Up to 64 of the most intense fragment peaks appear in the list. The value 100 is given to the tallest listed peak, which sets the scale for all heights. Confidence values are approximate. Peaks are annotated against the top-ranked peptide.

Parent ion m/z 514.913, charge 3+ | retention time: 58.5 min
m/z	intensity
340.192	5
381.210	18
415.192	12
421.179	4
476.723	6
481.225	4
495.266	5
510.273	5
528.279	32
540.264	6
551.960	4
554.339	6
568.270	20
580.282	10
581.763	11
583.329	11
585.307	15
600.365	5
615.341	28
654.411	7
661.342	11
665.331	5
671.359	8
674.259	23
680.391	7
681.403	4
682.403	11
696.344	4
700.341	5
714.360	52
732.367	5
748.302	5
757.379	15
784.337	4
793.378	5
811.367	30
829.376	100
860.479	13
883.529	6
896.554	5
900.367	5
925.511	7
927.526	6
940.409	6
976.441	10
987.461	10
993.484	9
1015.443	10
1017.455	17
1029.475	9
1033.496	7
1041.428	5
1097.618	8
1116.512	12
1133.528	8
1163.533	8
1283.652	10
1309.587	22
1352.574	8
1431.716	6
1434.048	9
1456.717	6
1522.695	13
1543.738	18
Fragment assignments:
m/z 381.210: y3
m/z 528.279: y4
m/z 1029.475: y8
m/z 585.307: b5
m/z 829.376: b7
m/z 415.192: b7(2+)
m/z 1015.443: b8
m/z 581.763: b9(2+)
m/z 1309.587: b10
m/z 510.273: y4-18
m/z 940.409: y7-18
m/z 696.344: b6-18
m/z 811.367: b7-18
m/z 987.461: a8
ID: NRKDAEDWFFSK
Confidence in the match: 0.75
Other contenders: NRKDADEWFFSK - 0.20
These differ by one swap of neighbours.

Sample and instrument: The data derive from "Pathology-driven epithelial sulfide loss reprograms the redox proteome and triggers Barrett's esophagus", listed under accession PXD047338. Sample origin: Homo sapiens. Sample details: material: esophageal biopsy. Digestion was done with trypsin. Data were collected on timsTOF Pro 2.